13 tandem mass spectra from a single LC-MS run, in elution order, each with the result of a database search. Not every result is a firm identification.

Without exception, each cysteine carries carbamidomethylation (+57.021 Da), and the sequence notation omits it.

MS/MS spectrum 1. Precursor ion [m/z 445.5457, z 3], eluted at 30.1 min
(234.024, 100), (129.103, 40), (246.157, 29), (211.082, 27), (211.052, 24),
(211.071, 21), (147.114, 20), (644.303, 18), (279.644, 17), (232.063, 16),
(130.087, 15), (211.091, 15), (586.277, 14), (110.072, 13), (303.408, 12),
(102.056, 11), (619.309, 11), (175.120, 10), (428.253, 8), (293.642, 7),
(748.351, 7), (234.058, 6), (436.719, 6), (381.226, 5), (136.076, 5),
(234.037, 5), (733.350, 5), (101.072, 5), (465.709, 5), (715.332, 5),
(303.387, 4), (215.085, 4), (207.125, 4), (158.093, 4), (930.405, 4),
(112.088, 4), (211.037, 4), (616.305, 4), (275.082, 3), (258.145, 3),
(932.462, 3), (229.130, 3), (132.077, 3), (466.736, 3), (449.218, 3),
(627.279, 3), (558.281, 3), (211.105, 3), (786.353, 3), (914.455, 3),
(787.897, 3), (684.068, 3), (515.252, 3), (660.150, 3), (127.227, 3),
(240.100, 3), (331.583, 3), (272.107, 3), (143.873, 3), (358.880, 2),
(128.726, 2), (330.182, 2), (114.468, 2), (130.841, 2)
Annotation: imm. Q at 101.072, imm. E at 102.056, imm. H at 110.072, imm. R-NH3 at 112.088, y1-H2O+ at 129.103, y1-NH3+ at 130.087, imm. Y at 136.076, y1+ at 147.114, y2-H2O+ at 258.145, b4++ at 293.642, b3+ at 449.218, b7++ at 465.709, y4-NH3+ at 515.252, a4+ at 558.281, b4+ at 586.277, y5+ at 619.309, y6+ at 748.351, b7+ at 930.405
Candidate sequences:
#1 YREHESQQEK selected as M+1 (prob. 99%)
PTMs: none
Calculated mass: 1332.6058 Da
Intensity explained: 30%
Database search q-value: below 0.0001
From protein: RE37995p (mIF2, Q8MS23)
Protein's organism: Drosophila melanogaster
Precursor neutral mass: 1333.615 Da (M+1 peak)
Residues whose order the peaks leave open: Y1-E3, S6-Q7, Q8-E9

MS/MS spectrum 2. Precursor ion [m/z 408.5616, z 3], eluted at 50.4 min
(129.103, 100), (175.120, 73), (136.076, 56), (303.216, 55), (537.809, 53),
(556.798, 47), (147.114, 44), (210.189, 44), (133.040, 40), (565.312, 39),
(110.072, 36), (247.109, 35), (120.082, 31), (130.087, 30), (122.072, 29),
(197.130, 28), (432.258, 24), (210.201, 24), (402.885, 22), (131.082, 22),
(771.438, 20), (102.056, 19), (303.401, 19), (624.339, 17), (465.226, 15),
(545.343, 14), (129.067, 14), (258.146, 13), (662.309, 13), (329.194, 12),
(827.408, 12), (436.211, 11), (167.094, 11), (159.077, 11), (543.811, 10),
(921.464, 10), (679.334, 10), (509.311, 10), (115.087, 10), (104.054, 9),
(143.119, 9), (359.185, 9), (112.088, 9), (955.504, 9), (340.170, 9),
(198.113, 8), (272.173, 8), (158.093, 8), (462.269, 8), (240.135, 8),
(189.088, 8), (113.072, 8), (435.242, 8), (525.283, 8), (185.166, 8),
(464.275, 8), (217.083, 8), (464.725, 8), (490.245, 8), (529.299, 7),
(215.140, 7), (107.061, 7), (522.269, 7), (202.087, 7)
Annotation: a1+ at 102.056, imm. R-NH3 at 112.088, imm. Y at 136.076, y1-NH3+ at 158.093, y1+ at 175.120, a2+ at 215.140, y2+ at 303.216, p-NH3+++ at 402.885, y3+ at 432.258, b9++ at 525.283, y4+ at 545.343, b6+ at 679.334, b8+ at 921.464
Candidate sequences:
#1 EISSYVIEKR (prob. 50%)
Precursor neutral mass: 1222.663 Da

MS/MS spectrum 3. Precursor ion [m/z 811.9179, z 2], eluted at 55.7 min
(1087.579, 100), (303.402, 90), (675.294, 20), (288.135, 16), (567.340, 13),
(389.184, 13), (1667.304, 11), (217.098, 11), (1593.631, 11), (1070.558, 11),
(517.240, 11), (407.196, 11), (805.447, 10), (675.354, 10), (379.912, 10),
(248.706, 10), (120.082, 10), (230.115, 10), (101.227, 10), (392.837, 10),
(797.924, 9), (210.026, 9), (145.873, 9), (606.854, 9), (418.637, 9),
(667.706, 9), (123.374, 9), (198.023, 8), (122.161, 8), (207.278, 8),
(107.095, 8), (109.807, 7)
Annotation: imm. F at 120.082, b2-H2O+ at 217.098, internal TQ at 230.115, b3-H2O+ at 288.135, b4-H2O+ at 389.184, b4+ at 407.196, b5-H2O+ at 517.240, y5+ at 567.340, y7+ at 805.447, y10-NH3+ at 1070.558, y10+ at 1087.579
Candidate sequences:
#1 FSATQPNATHHALAR selected as M+1 (prob. 90%)
PTMs: none
Calculated mass: 1620.8121 Da
Intensity explained: 43%
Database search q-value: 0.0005
From protein: NAD-dependent protein deacylase Sirt4 (Sirt4, Q8IRR5)
Protein's organism: Drosophila melanogaster
Precursor neutral mass: 1621.821 Da (M+1 peak)
Residues whose order the peaks leave open: F1-T4, P6-A8, T9-H10, H11-R15

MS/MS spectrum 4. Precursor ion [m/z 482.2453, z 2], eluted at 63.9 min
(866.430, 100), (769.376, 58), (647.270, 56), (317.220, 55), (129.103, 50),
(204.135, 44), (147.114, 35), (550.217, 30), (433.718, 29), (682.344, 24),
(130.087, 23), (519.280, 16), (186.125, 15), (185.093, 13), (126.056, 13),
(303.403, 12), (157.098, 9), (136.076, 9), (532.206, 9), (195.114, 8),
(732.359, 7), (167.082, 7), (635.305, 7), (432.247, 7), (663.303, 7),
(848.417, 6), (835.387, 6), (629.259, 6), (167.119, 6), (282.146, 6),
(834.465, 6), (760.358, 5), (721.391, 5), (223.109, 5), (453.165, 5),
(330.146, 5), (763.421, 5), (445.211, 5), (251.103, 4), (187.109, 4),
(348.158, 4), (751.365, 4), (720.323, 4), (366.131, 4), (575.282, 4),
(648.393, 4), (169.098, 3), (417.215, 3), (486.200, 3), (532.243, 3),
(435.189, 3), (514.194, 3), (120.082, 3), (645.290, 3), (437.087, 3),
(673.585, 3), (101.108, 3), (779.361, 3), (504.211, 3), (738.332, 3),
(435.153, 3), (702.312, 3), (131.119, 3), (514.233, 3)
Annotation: imm. K at 101.108, y1-H2O+ at 129.103, y1-NH3+ at 130.087, imm. Y at 136.076, y1+ at 147.114, internal PS-CO at 157.098, internal PS-H2O at 167.082, a2+ at 167.119, internal PS at 185.093, y2-H2O+ at 186.125, y2-NH3+ at 187.109, b2+ at 195.114, y2+ at 204.135, internal SY-CO at 223.109, internal SY at 251.103, b3+ at 282.146, y3+ at 317.220, internal PSY-H2O at 330.146, internal PSY at 348.158, internal YSD at 366.131, a4+ at 417.215, y4+ at 432.247, y8++ at 433.718, internal PSYS at 435.189, b4+ at 445.211, internal SYSD at 453.165, b5-H2O+ at 514.233, y5+ at 519.280, b5+ at 532.243, internal PSYSD at 550.217, b6-H2O+ at 629.259, b6+ at 647.270, internal PSYSDL at 663.303, y6+ at 682.344, a7+ at 732.359, y7-H2O+ at 751.365, b7+ at 760.358, y7+ at 769.376, y8-H2O+ at 848.417, y8+ at 866.430
Candidate sequences:
#1 PPSYSDLGK (prob. 99%)
PTMs: none
Calculated mass: 962.4709 Da
Mass error: +5.3 ppm
Intensity explained: 86%
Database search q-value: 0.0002
From protein: Voltage-dependent anion-selective channel (porin, Q94920)
Protein's organism: Drosophila melanogaster
Precursor neutral mass: 962.476 Da
Residues whose order the peaks leave open: none

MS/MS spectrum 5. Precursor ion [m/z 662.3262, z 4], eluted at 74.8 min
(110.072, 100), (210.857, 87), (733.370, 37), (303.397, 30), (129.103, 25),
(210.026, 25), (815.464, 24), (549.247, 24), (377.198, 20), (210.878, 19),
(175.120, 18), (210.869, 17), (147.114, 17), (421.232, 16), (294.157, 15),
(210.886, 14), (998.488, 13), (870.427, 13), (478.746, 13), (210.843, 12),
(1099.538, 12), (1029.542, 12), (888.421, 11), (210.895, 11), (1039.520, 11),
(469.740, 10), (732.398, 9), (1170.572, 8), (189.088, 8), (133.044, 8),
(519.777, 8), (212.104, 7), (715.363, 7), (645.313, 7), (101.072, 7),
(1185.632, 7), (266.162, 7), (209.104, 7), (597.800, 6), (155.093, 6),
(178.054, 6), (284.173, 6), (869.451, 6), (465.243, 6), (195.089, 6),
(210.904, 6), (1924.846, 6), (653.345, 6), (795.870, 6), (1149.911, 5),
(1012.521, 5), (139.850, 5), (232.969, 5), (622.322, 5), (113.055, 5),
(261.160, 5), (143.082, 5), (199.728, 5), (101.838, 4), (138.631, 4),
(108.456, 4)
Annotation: imm. H at 110.072, imm. C(cam) at 133.044, y1+ at 175.120, internal ST at 189.088, b2+ at 195.089, internal AH at 209.104, internal PN at 212.104, y3+ at 377.198, b9-H2O++ at 469.740, b9++ at 478.746, y5+ at 549.247, b12++ at 622.322, b7-NH3+ at 715.363, b7+ at 732.398, y7+ at 733.370, b8+ at 869.451, y8+ at 870.427, y18++ at 888.421, y10+ at 998.488, b21-H2O++ at 1039.520, y11+ at 1099.538, y12+ at 1170.572
Candidate sequences:
#1 HGLRGPNHSVSTACATGAHALGDAMR selected as M+2 (prob. 99%)
PTMs: only the fixed ones
Calculated mass: 2643.2507 Da
Intensity explained: 43%
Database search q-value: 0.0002
Precursor neutral mass: 2645.276 Da (M+2 peak)
Residues whose order the peaks leave open: H1-G2, L3-N7, V10-T12, A13-C14, G17-A18, A20-L21, G22-D23, A24-M25

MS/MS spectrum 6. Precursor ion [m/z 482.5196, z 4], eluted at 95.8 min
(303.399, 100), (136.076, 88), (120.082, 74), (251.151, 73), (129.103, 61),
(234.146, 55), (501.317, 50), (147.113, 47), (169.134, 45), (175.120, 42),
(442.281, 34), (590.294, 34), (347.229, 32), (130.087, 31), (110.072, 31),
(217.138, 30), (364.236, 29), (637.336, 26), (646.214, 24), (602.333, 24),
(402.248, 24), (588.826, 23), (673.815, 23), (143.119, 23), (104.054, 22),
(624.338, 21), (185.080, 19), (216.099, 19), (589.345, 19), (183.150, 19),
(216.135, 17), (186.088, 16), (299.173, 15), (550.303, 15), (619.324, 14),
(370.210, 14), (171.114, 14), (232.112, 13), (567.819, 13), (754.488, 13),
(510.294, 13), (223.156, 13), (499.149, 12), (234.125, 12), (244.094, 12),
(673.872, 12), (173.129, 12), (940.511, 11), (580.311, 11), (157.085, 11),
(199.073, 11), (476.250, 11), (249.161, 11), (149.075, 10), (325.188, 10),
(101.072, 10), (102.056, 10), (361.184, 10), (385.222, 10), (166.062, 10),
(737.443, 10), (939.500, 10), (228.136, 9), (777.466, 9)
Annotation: imm. E at 102.056, imm. H at 110.072, y1-H2O+ at 129.103, y1-NH3+ at 130.087, imm. Y at 136.076, y1+ at 147.113, y2-H2O+ at 216.135, a2+ at 223.156, y2+ at 234.146, b2+ at 251.151, y3+ at 347.229, b3+ at 364.236, internal VRE at 385.222, y4+ at 510.294, b5+ at 550.303, b10++ at 567.819, y10-NH3++ at 580.311, y10++ at 588.826, b6-H2O+ at 619.324, y5+ at 624.338, b6+ at 637.336
Candidate sequences:
#1 LHLGESLVREPANYISK selected as M+1 (prob. 99%)
PTMs: none
Calculated mass: 1925.0371 Da
Intensity explained: 41%
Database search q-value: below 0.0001
From protein: LD05679p (Lipt1, Q8SX78)
Protein's organism: Drosophila melanogaster
Precursor neutral mass: 1926.049 Da (M+1 peak)
Residues whose order the peaks leave open: L1-H2, G4-E5, V8-E10, P11-A12

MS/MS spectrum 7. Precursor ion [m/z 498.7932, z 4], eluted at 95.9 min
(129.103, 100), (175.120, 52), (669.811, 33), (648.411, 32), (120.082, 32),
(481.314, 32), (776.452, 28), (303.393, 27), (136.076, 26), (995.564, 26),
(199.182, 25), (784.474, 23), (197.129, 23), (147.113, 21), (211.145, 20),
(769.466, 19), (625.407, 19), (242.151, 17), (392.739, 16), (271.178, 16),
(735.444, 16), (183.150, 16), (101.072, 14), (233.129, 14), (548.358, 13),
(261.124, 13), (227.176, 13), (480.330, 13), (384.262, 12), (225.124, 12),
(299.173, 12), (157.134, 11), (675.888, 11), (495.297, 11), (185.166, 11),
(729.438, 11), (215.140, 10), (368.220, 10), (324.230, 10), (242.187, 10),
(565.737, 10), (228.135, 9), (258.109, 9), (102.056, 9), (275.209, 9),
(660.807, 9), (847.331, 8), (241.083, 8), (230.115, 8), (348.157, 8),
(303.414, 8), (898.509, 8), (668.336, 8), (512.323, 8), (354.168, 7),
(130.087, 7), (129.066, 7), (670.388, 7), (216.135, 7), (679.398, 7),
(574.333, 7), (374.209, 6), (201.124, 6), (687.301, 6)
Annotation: imm. Q at 101.072, imm. E at 102.056, y1-H2O+ at 129.103, y1-NH3+ at 130.087, imm. Y at 136.076, y1+ at 147.113, b2+ at 242.187, y2+ at 275.209, b4+ at 384.262, b6+ at 625.407, y5+ at 648.411, y6+ at 735.444, y7+ at 898.509, y8+ at 995.564
Candidate sequences:
#1 LKAAIQIQEPYSPYLKK selected as M+2 (prob. 98%)
PTMs: none
Calculated mass: 1989.1299 Da
Intensity explained: 30%
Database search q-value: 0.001
From protein: Very long-chain-fatty-acid--CoA ligase bubblegum (bgm, Q9V3S9)
Protein's organism: Drosophila melanogaster
Precursor neutral mass: 1991.144 Da (M+2 peak)
Residues whose order the peaks leave open: L1-K2, I5-Q6, I7-E9, P13-L15

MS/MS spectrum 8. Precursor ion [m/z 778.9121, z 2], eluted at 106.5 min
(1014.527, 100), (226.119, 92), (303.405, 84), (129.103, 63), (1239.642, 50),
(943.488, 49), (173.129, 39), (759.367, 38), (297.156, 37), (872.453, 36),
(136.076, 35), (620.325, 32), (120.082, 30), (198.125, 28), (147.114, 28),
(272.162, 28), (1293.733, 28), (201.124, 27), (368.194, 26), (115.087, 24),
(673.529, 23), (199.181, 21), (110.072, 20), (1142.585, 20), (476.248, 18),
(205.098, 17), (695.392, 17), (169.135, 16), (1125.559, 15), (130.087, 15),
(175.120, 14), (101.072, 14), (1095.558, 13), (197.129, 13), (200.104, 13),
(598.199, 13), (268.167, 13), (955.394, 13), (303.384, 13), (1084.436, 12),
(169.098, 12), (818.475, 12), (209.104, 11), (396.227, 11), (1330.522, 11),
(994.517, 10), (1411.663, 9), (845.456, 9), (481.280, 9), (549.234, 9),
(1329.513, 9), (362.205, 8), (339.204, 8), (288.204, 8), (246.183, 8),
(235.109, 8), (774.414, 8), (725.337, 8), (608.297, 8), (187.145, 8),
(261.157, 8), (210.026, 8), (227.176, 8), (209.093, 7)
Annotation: imm. Q at 101.072, imm. F at 120.082, y1-H2O+ at 129.103, y1-NH3+ at 130.087, y1+ at 147.114, b2+ at 205.098, y2+ at 261.157, internal GIP at 268.167, internal PQA at 297.156, internal IPQ at 339.204, y3+ at 362.205, internal PQAA at 368.194, internal GIPQ at 396.227, y4+ at 476.248, internal PQAAI at 481.280, y12++ at 620.325, y7+ at 759.367, y8+ at 872.453, y9+ at 943.488, y10+ at 1014.527, y11-NH3+ at 1125.559, y11+ at 1142.585, y12+ at 1239.642
Candidate sequences:
#1 FGIPQAAID(-18.01)SVNTNK (prob. 70%)
#2 FGIPQAAIDS(-18.01)VNTNK (prob. 15%)
Positional isomers that this scan does not fully resolve.
From protein: Probable isocitrate dehydrogenase [NAD] subunit alpha, mitochondrial (Idh3a, Q9VWH4)
Protein's organism: Drosophila melanogaster
Precursor neutral mass: 1555.810 Da

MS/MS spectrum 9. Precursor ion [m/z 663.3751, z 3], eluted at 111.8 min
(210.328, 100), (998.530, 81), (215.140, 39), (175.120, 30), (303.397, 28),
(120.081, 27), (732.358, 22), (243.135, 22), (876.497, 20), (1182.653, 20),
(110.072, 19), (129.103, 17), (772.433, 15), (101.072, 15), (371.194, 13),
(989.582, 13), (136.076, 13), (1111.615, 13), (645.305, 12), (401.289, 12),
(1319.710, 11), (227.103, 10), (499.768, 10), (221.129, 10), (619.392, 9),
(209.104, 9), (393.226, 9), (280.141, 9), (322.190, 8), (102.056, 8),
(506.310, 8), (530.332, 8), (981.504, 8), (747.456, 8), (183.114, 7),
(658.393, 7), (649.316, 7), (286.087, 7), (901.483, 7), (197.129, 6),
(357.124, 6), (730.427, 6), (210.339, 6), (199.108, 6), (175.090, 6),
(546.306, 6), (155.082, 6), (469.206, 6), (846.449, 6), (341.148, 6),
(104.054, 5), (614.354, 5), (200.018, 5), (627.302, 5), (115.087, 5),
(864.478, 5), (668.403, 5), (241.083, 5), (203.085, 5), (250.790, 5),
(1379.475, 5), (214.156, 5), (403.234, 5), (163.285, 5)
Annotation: imm. Q at 101.072, imm. E at 102.056, imm. H at 110.072, y1+ at 175.120, internal PE-CO at 199.108, internal AH at 209.104, a2+ at 215.140, internal PE at 227.103, b2+ at 243.135, internal AHA at 280.141, internal LAH at 322.190, internal PEN at 341.148, b3+ at 371.194, internal LAHA at 393.226, y3+ at 401.289, b7++ at 403.234, internal PENQ at 469.206, y8++ at 499.768, y4+ at 530.332, y5+ at 658.393, b6+ at 668.403, y6+ at 772.433, y15-NH3++ at 864.478, b8+ at 876.497, y7+ at 901.483, y8-NH3+ at 981.504, b9+ at 989.582, y8+ at 998.530, y9+ at 1111.615, y10+ at 1182.653, y11+ at 1319.710
Candidate sequences:
#1 LEQLLAHALPENQEIIR selected as M+1 (prob. 99%)
PTMs: none
Calculated mass: 1986.0898 Da
Intensity explained: 54%
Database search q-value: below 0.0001
From protein: Protein arginine methyltransferase NDUFAF7 homolog, mitochondrial (CG17726, Q9VGR2)
Protein's organism: Drosophila melanogaster
Precursor neutral mass: 1987.103 Da (M+1 peak)
Residues whose order the peaks leave open: L1-E2, L4-A6

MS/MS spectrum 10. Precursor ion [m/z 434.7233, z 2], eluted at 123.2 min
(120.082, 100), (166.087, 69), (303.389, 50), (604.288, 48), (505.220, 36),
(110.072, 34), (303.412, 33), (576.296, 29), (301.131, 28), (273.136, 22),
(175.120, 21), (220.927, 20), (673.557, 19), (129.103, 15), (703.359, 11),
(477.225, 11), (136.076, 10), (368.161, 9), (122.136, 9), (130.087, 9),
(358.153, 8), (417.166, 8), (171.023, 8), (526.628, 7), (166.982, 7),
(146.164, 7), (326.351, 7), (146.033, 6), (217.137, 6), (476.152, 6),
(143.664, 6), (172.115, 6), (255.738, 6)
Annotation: imm. H at 110.072, imm. F at 120.082, imm. Y at 136.076, y1+ at 166.087, a2+ at 273.136, b2+ at 301.131, b3+ at 358.153, internal YGF at 368.161, a4+ at 477.225, b4+ at 505.220, a5+ at 576.296, b5+ at 604.288, b6+ at 703.359
Candidate sequences:
#1 HYGFVVF (prob. 95%)
PTMs: none
Calculated mass: 867.4279 Da
Mass error: +4.7 ppm
Intensity explained: 62%
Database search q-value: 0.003
Precursor neutral mass: 867.432 Da
Residues whose order the peaks leave open: H1-Y2

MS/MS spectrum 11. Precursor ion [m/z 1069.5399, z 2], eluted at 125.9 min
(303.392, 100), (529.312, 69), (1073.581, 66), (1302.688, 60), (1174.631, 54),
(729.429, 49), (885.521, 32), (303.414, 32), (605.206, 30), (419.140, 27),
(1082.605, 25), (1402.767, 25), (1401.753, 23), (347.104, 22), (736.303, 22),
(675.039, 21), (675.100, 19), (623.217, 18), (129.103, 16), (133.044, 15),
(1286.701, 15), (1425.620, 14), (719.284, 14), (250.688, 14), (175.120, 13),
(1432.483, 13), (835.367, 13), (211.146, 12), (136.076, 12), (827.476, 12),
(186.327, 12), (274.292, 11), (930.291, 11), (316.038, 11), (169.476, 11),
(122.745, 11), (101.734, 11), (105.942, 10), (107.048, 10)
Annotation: imm. C(cam) at 133.044, y1+ at 175.120, internal LP at 211.146, internal CGE at 347.104, b3-H2O+ at 419.140, y5+ at 529.312, b5-H2O+ at 605.206, b5+ at 623.217, y7+ at 729.429, b6+ at 736.303, b7+ at 835.367, y9+ at 885.521, y11+ at 1073.581, y12+ at 1174.631, y13+ at 1302.688, y14+ at 1401.753, y14+ isotope at 1402.767
Candidate sequences:
#1 EFCGELVQTGMGVSLPLGSR selected as M+1 (prob. 90%)
PTMs: only the fixed ones
Calculated mass: 2136.0344 Da
Intensity explained: 58%
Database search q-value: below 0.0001
From protein: NAD(P)H oxidoreductase RTN4IP1, mitochondrial (Rtn4ip1, Q8IPZ3)
Protein's organism: Drosophila melanogaster
Precursor neutral mass: 2137.065 Da (M+1 peak)
Residues whose order the peaks leave open: E1-E5, G10-M11, G12-V13, S14-L15, P16-S19

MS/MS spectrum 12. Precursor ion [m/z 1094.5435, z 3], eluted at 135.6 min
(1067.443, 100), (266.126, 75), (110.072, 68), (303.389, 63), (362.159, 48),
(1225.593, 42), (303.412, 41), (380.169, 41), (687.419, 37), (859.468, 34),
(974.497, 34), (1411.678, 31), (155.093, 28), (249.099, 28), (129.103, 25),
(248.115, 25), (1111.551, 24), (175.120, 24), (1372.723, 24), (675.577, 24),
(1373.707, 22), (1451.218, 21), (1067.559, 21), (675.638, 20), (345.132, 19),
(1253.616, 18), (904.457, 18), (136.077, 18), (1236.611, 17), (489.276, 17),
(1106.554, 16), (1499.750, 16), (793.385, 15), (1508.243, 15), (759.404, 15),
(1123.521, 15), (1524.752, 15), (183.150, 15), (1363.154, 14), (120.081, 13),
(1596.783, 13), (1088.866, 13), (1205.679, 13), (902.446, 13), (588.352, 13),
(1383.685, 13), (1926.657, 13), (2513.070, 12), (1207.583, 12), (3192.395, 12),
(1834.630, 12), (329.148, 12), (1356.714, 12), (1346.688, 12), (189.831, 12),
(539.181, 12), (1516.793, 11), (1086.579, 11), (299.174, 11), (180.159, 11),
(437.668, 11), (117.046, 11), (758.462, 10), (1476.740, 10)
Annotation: imm. H at 110.072, imm. F at 120.081, y1+ at 175.120, b2-H2O+ at 248.115, b2-NH3+ at 249.099, b2+ at 266.126, b3-H2O+ at 362.159, b3+ at 380.169, y4+ at 489.276, y5+ at 588.352, y6+ at 687.419, y8+ at 859.468, y9+ at 974.497, y10+ at 1111.551, b10+ at 1123.521, y11-H2O+ at 1207.583, y11+ at 1225.593, b11+ at 1236.611, b12+ at 1383.685, y12+ at 1411.678, y26++ at 1451.218, y27-NH3++ at 1499.750, y27++ at 1508.243, y13+ at 1524.752
Candidate sequences:
#1 HQNPNFGNTLLFNSTALWNHDGDVVSNLR selected as M+1 (prob. 99%)
PTMs: none
Calculated mass: 3279.5810 Da
Intensity explained: 47%
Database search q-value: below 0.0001
From protein: Presequence protease, mitochondrial (CG3107, Q9V9E3)
Protein's organism: Drosophila melanogaster
Precursor neutral mass: 3280.609 Da (M+1 peak)
Residues whose order the peaks leave open: H1-Q2, P4-L10, N13-A16, G22-D23, S26-L28

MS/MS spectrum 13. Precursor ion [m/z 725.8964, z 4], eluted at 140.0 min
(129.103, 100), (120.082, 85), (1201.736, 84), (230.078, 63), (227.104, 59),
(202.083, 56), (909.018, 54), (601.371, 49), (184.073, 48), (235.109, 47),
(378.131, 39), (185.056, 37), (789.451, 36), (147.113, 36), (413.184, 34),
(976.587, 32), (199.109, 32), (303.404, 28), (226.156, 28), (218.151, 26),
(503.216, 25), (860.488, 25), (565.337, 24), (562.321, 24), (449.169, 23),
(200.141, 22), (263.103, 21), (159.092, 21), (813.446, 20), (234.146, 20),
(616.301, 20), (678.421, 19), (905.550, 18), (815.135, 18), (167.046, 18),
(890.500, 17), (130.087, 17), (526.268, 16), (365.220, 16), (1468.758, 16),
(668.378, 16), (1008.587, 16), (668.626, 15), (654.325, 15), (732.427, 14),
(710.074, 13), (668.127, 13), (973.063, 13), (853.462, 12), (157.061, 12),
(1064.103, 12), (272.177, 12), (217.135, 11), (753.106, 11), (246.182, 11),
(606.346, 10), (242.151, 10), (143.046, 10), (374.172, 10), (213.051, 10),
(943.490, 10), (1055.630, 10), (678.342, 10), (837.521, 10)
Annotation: imm. F at 120.082, y1-H2O+ at 129.103, y1-NH3+ at 130.087, y1+ at 147.113, imm. W at 159.092, internal PE-CO at 199.109, y2-H2O+ at 200.141, a2+ at 202.083, b2-NH3+ at 213.051, y2+ at 218.151, internal KP at 226.156, internal PE at 227.104, b2+ at 230.078, internal LQ at 242.151, y3+ at 365.220, internal PFE at 374.172, internal PEW at 413.184, internal PFEE at 503.216, internal PEWL at 526.268, y5+ at 565.337, y11++ at 601.371, y16+++ at 606.346, internal PFEEI at 616.301, internal PEWLQ at 654.325, y23++++ at 668.127, y23++++ isotope at 668.378, y23++++ 2nd isotope at 668.626, y6+ at 678.421, y20+++ at 753.106, y21+++ at 815.135, y15++ at 860.488, y23+++ at 890.500, y8+ at 905.550, y16++ at 909.018, y17++ at 973.063, y9+ at 976.587, y18++ at 1008.587, y19-NH3++ at 1064.103, y11+ at 1201.736
Candidate sequences:
#1 NDPEWLQAKPFEEIPKANILSLFAK selected as M+2 (prob. 99%)
PTMs: none
Calculated mass: 2897.5327 Da
Intensity explained: 69%
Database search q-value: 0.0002
From protein: Probable cytochrome P450 12a5, mitochondrial (Cyp12a5, Q9VE01)
Protein's organism: Drosophila melanogaster
Precursor neutral mass: 2899.556 Da (M+2 peak)
Residues whose order the peaks leave open: N1-D2, P3-E4, L6-Q7, F11-I14, P15-K16, N18-I19, S21-L22

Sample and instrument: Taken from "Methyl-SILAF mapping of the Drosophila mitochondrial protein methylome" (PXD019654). Derived from Drosophila melanogaster. The study maps mitochondrial protein methylation in Drosophila larvae using stable isotope labelling of amino acids in flies (methyl-SILAF) on holidic food. These runs appear to test whether folate species contribute methyl groups to proteins: larvae were fed heavy-labelled serine and total lysates were compared with a background run. Digestion: trypsin. Fragment ions were generated by HCD.